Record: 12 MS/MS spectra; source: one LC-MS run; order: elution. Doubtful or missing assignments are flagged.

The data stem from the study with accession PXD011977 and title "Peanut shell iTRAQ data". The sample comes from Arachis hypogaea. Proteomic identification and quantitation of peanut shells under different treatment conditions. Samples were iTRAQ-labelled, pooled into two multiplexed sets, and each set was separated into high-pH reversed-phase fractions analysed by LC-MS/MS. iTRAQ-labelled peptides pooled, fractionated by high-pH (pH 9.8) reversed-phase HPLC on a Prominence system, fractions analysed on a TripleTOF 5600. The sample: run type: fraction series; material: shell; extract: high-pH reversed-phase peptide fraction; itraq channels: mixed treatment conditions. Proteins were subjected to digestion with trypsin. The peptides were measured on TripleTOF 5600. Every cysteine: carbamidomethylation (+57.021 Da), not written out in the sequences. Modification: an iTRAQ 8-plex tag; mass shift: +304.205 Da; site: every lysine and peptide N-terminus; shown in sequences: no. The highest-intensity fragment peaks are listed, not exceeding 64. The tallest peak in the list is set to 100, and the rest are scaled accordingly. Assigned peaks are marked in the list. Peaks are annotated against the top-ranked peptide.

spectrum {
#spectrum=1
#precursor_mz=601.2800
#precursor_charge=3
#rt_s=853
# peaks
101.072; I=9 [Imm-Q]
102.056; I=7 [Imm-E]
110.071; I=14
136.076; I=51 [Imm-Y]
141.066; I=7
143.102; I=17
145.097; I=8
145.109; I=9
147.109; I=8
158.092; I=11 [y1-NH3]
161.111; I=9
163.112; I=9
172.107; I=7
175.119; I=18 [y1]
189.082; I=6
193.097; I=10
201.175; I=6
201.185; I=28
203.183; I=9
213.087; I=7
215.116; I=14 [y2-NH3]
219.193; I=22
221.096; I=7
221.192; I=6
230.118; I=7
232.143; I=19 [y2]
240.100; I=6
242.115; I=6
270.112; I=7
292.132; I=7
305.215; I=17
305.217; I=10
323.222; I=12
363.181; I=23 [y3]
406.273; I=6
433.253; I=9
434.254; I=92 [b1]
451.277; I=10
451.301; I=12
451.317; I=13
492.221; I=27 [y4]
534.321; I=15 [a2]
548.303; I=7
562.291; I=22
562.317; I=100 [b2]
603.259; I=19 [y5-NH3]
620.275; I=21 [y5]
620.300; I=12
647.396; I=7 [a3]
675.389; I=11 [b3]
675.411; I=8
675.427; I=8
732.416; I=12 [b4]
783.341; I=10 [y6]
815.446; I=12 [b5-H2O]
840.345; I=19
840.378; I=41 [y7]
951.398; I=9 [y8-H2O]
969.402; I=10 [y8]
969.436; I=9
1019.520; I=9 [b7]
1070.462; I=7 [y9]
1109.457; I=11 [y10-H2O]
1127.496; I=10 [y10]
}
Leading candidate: EQLGTEGYQEMGR - confident
Monoisotopic mass: 1800.8619 Da | Mass error: -24.3 ppm

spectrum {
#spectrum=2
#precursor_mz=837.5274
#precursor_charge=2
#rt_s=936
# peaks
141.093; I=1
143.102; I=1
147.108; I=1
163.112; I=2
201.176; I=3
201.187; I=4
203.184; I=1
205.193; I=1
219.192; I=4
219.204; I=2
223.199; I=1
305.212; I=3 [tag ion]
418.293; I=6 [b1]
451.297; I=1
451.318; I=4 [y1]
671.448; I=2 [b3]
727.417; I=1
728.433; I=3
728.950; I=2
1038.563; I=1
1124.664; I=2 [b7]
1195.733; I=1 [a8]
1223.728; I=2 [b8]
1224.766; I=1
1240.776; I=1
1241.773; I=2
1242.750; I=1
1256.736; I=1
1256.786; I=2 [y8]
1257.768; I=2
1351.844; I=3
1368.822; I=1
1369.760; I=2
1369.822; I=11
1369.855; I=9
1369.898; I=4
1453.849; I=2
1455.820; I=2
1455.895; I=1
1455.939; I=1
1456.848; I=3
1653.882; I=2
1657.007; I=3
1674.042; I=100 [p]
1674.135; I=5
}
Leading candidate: LPRPENLVK - probable
Monoisotopic mass: 1673.0449 Da | Mass error: -2.8 ppm

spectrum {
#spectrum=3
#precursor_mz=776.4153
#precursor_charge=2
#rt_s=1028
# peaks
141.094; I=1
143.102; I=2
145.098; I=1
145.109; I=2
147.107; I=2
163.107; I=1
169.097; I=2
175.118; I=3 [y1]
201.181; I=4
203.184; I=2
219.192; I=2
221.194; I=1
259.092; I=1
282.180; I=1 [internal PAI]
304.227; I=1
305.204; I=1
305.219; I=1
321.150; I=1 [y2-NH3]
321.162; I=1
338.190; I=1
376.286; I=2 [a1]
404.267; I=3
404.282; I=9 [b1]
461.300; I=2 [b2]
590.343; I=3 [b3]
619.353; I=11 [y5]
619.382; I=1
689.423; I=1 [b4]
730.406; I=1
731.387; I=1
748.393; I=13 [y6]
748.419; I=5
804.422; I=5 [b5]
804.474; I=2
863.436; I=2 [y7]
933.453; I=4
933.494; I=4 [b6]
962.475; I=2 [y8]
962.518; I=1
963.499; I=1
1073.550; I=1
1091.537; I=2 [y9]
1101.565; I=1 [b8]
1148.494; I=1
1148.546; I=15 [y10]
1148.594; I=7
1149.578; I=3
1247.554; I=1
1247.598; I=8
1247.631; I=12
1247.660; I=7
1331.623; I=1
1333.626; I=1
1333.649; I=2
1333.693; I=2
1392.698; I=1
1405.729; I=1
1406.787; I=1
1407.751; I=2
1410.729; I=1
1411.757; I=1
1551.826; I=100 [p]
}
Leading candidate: VGEVDEPAIYR - confident
Monoisotopic mass: 1550.8247 Da | Mass error: -5.6 ppm

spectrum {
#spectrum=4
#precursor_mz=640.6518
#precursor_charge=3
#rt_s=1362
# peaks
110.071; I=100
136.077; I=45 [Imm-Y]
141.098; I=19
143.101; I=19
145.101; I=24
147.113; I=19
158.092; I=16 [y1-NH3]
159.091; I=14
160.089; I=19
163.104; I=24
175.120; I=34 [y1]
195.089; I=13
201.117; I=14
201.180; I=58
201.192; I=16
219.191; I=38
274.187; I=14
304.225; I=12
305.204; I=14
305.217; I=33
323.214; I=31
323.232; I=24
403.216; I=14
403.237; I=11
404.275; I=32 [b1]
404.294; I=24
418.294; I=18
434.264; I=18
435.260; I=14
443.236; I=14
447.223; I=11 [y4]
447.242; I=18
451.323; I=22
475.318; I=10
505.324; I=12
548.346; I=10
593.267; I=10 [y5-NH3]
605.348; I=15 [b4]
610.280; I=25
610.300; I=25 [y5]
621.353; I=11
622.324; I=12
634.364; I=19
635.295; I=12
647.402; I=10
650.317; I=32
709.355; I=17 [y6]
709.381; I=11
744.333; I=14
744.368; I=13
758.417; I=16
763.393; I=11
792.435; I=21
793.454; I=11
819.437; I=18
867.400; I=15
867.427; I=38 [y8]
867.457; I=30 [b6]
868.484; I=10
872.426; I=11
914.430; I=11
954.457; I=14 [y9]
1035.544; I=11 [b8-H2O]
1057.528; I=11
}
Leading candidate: VGSGFDVSSAVYGSQR - confident
Monoisotopic mass: 1918.9692 Da | Mass error: -18.5 ppm

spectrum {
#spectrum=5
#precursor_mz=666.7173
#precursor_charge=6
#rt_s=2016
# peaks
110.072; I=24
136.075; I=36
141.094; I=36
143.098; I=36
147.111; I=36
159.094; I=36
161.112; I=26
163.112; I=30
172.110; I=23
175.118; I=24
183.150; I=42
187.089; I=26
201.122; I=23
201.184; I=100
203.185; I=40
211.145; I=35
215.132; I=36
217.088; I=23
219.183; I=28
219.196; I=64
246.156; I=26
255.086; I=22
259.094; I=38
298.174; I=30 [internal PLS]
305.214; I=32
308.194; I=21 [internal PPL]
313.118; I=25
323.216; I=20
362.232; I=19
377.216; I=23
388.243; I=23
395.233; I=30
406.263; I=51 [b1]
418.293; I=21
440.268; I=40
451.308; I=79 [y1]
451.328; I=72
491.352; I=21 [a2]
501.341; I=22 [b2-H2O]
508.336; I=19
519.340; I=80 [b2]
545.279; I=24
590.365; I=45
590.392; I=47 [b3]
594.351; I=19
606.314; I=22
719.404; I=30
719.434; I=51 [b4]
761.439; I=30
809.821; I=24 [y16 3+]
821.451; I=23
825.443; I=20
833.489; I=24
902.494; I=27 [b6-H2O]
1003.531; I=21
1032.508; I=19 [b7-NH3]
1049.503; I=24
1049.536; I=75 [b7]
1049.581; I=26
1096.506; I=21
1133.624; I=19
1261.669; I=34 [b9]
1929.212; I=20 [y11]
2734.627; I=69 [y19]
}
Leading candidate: TLAENSELVPPLSPGQEIIRPIENPIKK - probable
Monoisotopic mass: 3994.3235 Da | Mass error: -15.8 ppm

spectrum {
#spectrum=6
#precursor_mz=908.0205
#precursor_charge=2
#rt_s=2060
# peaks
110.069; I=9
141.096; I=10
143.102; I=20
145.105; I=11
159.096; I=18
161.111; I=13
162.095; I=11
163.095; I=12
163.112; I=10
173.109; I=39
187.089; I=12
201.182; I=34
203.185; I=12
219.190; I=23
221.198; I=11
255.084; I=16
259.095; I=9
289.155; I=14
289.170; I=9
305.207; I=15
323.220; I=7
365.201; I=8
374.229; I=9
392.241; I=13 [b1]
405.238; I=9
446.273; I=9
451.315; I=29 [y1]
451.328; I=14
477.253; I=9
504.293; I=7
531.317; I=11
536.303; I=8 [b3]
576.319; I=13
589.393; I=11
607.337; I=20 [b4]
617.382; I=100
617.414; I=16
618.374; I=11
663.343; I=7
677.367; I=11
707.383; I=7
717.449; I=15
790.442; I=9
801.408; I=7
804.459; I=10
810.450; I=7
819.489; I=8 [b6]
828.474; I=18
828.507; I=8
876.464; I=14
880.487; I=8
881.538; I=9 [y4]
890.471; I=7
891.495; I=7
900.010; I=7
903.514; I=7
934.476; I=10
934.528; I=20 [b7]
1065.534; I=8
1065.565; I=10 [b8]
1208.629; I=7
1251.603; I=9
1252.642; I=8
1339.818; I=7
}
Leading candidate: SSGAVIDMWIK - probable
Monoisotopic mass: 1814.0222 Da | Mass error: +2.4 ppm

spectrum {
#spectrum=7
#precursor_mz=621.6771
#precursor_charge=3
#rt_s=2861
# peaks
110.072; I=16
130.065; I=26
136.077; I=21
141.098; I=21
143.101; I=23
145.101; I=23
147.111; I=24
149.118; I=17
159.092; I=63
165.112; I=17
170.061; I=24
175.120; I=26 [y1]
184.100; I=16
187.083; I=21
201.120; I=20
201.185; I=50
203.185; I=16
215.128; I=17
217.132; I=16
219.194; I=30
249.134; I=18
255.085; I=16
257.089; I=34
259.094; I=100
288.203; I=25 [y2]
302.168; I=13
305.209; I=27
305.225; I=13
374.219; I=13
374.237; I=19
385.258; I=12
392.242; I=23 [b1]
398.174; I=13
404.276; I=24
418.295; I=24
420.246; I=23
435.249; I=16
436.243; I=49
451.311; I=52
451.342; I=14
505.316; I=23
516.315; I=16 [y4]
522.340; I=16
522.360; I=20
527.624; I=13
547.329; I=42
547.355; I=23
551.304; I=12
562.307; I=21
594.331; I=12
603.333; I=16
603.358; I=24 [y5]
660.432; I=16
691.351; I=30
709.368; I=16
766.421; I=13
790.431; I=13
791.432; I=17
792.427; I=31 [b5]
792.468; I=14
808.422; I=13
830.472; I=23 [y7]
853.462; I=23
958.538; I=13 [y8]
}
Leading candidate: SLATDLQNLSVELR - probable
Monoisotopic mass: 1862.0416 Da | Mass error: -17.2 ppm

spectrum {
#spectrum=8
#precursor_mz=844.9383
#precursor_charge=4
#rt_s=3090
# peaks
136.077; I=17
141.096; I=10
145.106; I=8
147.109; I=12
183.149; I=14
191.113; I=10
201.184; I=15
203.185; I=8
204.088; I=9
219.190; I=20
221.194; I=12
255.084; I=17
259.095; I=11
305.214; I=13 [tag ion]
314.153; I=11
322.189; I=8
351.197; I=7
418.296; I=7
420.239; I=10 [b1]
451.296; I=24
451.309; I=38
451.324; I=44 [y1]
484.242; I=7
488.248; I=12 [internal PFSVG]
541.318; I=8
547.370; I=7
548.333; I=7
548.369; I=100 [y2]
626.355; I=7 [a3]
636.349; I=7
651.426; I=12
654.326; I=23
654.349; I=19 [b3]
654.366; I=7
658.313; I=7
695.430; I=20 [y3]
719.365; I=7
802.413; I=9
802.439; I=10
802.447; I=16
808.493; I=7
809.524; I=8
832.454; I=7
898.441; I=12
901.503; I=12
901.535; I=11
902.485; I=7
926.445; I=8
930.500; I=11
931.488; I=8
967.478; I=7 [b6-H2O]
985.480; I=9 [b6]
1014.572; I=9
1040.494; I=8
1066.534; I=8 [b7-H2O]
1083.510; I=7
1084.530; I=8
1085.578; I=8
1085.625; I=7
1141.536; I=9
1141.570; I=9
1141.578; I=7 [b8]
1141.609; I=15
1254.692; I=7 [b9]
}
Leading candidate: DSFPFSVGLSSDEGPISAGSNNVLFPK - probable
Monoisotopic mass: 3375.7448 Da | Mass error: -6.1 ppm

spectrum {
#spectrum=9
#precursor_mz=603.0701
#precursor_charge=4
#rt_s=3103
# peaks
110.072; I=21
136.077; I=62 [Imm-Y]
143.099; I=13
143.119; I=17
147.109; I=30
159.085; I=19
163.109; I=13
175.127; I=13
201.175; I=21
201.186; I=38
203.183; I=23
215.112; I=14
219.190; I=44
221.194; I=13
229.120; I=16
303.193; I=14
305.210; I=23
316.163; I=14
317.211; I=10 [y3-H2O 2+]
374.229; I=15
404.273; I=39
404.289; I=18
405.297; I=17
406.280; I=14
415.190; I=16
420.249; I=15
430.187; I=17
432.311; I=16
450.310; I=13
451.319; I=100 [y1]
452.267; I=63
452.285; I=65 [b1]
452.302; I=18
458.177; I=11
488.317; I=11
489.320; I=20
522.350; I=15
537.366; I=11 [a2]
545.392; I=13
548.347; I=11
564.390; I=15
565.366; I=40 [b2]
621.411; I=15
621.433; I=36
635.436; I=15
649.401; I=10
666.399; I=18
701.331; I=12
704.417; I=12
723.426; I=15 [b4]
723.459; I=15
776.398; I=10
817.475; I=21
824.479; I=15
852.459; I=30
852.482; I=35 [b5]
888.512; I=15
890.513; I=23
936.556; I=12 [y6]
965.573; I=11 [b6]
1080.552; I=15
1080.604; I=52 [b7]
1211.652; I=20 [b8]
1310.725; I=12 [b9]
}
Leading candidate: FITGELDMVYTSPSIK - confident
Monoisotopic mass: 2408.3123 Da | Mass error: -25.3 ppm

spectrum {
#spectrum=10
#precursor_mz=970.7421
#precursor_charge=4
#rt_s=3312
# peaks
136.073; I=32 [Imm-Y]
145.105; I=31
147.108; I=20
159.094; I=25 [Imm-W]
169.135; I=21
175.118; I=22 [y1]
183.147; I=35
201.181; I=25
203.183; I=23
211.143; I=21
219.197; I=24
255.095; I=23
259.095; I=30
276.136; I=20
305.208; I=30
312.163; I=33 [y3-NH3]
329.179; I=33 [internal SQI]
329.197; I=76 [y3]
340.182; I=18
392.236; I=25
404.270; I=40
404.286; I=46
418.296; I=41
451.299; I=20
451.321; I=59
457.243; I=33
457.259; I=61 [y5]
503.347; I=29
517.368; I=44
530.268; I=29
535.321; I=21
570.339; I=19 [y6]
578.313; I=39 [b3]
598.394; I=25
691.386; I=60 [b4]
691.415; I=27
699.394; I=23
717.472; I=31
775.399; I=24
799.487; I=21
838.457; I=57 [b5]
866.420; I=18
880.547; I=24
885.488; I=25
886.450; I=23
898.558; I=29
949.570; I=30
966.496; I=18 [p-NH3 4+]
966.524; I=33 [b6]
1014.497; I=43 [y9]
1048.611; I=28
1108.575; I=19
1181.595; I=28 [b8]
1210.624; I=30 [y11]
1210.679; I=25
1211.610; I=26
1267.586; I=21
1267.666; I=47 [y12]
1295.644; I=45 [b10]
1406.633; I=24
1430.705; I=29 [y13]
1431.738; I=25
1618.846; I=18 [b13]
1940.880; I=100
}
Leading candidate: SEGLFQSQGGPIIMSQIENEYGPVEWEIGAPGR - probable
Monoisotopic mass: 3878.9092 Da | Mass error: +7.7 ppm

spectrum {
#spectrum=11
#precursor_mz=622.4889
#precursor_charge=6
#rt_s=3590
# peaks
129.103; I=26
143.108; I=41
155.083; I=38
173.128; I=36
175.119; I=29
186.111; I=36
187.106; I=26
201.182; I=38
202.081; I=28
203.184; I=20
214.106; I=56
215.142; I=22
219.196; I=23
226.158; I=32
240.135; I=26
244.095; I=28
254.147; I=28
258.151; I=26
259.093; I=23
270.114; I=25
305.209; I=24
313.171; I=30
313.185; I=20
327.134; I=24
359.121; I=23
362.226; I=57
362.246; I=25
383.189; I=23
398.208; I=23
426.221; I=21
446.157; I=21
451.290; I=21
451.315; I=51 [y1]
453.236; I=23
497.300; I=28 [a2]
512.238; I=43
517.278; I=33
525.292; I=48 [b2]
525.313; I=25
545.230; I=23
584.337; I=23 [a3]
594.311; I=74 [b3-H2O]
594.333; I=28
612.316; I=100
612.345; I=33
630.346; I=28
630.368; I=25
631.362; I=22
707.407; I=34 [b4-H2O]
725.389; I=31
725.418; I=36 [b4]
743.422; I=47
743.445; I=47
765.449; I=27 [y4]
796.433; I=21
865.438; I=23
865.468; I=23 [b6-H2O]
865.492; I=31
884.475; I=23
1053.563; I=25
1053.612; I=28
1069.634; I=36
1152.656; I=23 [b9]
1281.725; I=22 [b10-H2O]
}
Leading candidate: GYSIASLGVFPGVEELEAVVSNEDVVNAEK - possible

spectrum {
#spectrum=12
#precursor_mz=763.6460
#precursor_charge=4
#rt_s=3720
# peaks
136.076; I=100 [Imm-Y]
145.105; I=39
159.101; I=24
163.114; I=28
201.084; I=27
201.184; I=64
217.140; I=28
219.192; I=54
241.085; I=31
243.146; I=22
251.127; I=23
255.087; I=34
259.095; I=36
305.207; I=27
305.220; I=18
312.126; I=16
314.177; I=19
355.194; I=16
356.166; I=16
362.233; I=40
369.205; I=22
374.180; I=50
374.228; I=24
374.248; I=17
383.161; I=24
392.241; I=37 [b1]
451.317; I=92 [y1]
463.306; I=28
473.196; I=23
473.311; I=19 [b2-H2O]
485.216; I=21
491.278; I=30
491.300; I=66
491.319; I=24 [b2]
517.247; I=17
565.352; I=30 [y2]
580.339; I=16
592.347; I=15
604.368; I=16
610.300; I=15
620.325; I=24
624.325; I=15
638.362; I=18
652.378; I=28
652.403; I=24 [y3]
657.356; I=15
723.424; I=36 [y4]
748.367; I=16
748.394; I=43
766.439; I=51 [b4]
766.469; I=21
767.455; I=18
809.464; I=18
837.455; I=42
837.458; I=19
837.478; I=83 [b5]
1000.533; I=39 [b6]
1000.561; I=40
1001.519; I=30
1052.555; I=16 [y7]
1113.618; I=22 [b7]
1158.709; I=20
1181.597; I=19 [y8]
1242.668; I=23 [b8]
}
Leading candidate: SVFQAYIEAAEIMLEDDVASNK - confident
Monoisotopic mass: 3050.5732 Da | Mass error: -6.0 ppm